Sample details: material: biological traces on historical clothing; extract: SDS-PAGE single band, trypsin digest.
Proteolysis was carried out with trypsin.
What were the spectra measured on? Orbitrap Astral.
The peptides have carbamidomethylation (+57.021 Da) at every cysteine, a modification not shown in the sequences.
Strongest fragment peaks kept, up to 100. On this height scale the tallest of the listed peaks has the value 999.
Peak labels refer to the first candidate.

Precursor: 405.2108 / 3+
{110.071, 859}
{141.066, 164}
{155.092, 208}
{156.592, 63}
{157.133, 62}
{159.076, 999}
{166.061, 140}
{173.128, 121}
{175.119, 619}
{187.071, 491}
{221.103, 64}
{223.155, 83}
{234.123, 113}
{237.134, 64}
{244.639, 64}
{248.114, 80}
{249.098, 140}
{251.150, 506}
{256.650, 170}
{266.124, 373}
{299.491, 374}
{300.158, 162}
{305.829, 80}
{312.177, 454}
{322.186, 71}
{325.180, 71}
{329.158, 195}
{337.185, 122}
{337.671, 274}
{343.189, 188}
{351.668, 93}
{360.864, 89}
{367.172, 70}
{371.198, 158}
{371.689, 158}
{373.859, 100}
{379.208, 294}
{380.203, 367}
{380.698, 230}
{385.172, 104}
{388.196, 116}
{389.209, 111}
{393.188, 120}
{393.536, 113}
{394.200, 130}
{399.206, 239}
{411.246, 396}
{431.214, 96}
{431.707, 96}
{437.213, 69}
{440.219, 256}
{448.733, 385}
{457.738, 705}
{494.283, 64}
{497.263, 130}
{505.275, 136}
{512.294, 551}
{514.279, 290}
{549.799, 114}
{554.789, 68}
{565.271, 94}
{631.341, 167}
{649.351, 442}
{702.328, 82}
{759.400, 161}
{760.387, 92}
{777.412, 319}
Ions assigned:
mz,ion
110.07,imm. H
156.59,y2++
159.08,a2+
175.12,y1+
187.07,b2+
223.16,internal LH-CO
237.13,internal VH
251.15,internal LH
256.65,y4++
266.12,internal HQ
300.16,b3+
312.18,y2+
322.19,internal ALH
325.18,y5++
343.19,y8+++
351.67,b6++
367.17,internal QHT
379.21,internal LHQ
380.20,y6-H2O++
380.70,y6-NH3++
389.21,y6++
393.19,b7-H2O++
399.21,prec-H2O+++
411.25,y3+
437.21,b4+
448.73,y7-H2O++
457.74,y7++
494.28,y4-H2O+
505.28,y8-H2O++
512.29,y4+
514.28,y8++
549.80,y9++
565.27,b5+
631.34,y5-H2O+
649.35,y5+
702.33,b6+
759.40,y6-H2O+
760.39,y6-NH3+
777.41,y6+
Call: DALHQHTVHR [confident, 99%]
Modifications: none; Chemical formula: C51H80N20O15; Intensity explained: 74%; Cleavages seen: 9 of 9; Measured neutral mass: 1212.611 Da; Residues the ladder does not order: none